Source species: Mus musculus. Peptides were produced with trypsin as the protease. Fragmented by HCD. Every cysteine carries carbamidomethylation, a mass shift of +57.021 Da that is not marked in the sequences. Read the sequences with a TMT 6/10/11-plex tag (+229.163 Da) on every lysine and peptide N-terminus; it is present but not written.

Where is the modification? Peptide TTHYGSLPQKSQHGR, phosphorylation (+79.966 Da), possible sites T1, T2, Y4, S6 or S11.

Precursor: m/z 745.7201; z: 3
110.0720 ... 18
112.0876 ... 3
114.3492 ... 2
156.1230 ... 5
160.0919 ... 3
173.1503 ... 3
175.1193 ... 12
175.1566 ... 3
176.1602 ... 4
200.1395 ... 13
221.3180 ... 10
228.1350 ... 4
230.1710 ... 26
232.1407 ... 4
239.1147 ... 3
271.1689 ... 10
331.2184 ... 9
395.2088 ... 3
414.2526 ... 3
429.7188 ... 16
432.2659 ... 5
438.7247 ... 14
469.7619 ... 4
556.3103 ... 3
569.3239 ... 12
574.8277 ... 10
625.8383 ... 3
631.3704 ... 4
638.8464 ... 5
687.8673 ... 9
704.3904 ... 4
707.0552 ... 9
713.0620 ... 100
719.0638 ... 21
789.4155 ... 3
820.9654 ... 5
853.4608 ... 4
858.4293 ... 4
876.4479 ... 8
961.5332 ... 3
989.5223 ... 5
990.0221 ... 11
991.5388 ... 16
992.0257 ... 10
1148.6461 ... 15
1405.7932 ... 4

Looking at b6(2+) at 438.7247, b6 at 876.4479 and b7 at 989.5223, the match is with S11, not with S6. Judged by b6(2+) at 438.7247, b6 at 876.4479 and b7 at 989.5223, the fit is to S11 and not to Y4. Evidence: b6(2+) at 438.7247, b3 at 569.3239 and b6 at 876.4479. Fits S11. Does not fit T2. The modified site is S11, giving TTHYGSLPQKS[+79.9663]QHGR.

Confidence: high
Marked peaks: 713.0620 (precursor-98(3+)), 230.1710 (whole tag), 110.0720 (imm. H), 429.7188 (b6-18(2+)), 1148.6461 (y8-98), 438.7247 (b6(2+)), 569.3239 (b3), 175.1193 (y1), 574.8277 (y8-98(2+)), 331.2184 (b1), 876.4479 (b6), 432.2659 (b2), 820.9654 (b11-98(2+)), 989.5223 (b7), 1405.7932 (y11-98), 631.3704 (y9-98(2+)), 232.1407 (y2), 853.4608 (y13-98(2+)), 858.4293 (b6-18), 395.2088 (b5(2+)), 239.1147 (TH internal), 961.5332 (a7), 789.4155 (b5), 414.2526 (b2-18), 112.0876 (imm. R-17)